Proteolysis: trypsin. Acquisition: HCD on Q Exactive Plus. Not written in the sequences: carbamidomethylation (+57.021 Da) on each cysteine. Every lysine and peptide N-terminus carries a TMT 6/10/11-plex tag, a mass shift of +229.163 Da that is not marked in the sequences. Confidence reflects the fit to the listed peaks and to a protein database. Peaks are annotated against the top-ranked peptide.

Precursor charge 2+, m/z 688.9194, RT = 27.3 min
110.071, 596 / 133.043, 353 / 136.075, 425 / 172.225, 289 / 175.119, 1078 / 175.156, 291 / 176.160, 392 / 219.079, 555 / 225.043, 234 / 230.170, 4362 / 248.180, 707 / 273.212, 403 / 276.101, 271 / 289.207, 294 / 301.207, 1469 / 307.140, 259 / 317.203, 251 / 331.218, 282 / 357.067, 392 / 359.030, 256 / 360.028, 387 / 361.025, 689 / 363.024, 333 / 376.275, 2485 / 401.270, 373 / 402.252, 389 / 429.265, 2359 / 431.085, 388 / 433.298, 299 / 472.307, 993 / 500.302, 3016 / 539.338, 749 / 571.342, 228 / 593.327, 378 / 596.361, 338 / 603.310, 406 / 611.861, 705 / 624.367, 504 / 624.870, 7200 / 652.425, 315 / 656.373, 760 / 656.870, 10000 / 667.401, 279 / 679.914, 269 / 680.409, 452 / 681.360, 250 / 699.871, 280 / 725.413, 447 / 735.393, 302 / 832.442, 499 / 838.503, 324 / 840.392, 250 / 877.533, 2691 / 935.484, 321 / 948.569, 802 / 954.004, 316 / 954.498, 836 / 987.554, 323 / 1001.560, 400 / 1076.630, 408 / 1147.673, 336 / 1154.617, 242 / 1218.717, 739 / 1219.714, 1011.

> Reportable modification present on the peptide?
No modification to report.

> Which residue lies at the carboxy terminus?
Lysine, symbol K.

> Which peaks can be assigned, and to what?
y1 +K = 376.275; y2 +Y = 539.338; y3 +L = 652.425; y5 +PQ = 877.533; y6 +A = 948.569; y7 +Q = 1076.630; b1 +A = 301.207; b2 +Q = 429.265; b3 +A = 500.302; b5 +PQ = 725.413; b6 +L = 838.503; b7 +Y = 1001.560; a1 = 273.212; a2 = 401.270; a3 = 472.307; prec-H2O++ = 679.914; prec-NH3++ = 680.409; Imm-Y = 136.075; intact tag = 230.170

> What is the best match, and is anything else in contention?
AQAPQLYK
Certainty: 99%